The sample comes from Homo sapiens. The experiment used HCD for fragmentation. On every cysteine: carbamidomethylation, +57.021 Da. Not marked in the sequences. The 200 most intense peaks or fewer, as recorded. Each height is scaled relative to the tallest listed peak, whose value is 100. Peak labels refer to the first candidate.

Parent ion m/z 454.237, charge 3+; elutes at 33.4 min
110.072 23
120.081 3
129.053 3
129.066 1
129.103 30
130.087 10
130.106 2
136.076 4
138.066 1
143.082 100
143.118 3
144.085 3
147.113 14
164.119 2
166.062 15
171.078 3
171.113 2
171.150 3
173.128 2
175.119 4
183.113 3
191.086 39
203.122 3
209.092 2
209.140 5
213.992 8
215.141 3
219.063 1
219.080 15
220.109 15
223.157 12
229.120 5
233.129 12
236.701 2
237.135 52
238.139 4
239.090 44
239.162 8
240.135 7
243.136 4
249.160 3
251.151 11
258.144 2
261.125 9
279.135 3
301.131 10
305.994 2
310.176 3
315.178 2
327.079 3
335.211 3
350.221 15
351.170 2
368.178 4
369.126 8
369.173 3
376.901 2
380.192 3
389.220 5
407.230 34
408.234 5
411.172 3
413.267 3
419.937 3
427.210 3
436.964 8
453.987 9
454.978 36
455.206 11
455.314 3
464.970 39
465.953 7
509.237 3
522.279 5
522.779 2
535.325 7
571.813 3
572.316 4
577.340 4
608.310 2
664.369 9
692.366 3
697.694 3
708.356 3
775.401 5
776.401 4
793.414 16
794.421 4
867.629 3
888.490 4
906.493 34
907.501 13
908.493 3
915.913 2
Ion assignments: 147.113 (y1), 310.176 (y2), 407.230 (y3), 535.325 (y4), 664.369 (y5), 793.414 (y6), 906.493 (y7), 522.279 (y8^2), 571.813 (y9^2), 219.080 (b2), 129.103 (y1-H2O), 130.087 (y1-NH3), 389.220 (y3-H2O), 775.401 (y6-H2O), 888.490 (y7-H2O), 191.086 (a2), 350.221 (int VHI), 368.178 (int MVH), 380.192 (int HIE), 509.237 (int HIEE), 110.072 (Imm-H), 136.076 (Imm-Y), 130.106 (y1-H2O M+1), 408.234 (y3 M+1), 522.779 (y8^2 M+1), 776.401 (y6-H2O M+1), 794.421 (y6 M+1), 907.501 (y7 M+1)
Sequence: SMVHIEEKPYK
Estimated probability: 0.99
Calculated mass: 1359.6857 Da
Backbone bonds with an ion: 9 of 10
Taxon: Homo sapiens
Neutral mass: 1359.689 Da
Stretches of unproven order: S1-M2